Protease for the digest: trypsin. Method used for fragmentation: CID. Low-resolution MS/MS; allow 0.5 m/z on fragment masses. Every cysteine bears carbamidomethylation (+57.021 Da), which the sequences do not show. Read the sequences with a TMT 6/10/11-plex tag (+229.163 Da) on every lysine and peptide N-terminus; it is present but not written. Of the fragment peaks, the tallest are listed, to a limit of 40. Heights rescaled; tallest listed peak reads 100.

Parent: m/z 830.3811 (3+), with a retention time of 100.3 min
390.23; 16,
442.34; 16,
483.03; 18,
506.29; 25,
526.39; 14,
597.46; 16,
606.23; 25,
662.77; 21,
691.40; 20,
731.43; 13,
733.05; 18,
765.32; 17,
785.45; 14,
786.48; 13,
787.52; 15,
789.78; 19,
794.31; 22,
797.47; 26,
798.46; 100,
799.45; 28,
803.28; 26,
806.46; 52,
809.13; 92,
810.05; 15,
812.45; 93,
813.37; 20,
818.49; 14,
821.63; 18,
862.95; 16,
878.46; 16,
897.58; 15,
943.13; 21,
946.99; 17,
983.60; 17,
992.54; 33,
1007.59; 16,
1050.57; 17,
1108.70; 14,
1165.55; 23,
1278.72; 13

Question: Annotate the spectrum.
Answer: 506.29 (y4), 765.32 (y6 +CV), 878.46 (y7 +L), 1007.59 (y8 +E), 1108.70 (y9 +T), 1165.55 (y10 +G), 1278.72 (y11 +L), 1050.57 (y18++), 390.23 (b1 +C), 483.03 (b6++), 526.39 (b7++ +S), 606.23 (b8++ +C), 691.40 (b10++ +LG), 806.46 (b12++ +TE), 862.95 (b13++ +L), 943.13 (b14++ +C), 992.54 (b15++ +V), 733.05 (b11-H2O++), 797.47 (b12-H2O++), 983.60 (b15-H2O++)

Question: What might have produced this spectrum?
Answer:
- CPPNEHSCLGTELCVPM(+15.99)SR (99%)

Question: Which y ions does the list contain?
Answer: y4, y6, y7, y8, y9, y10, y11 and y18.

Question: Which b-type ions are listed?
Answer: b1, b6, b7, b8, b10, b12, b13, b14 and b15.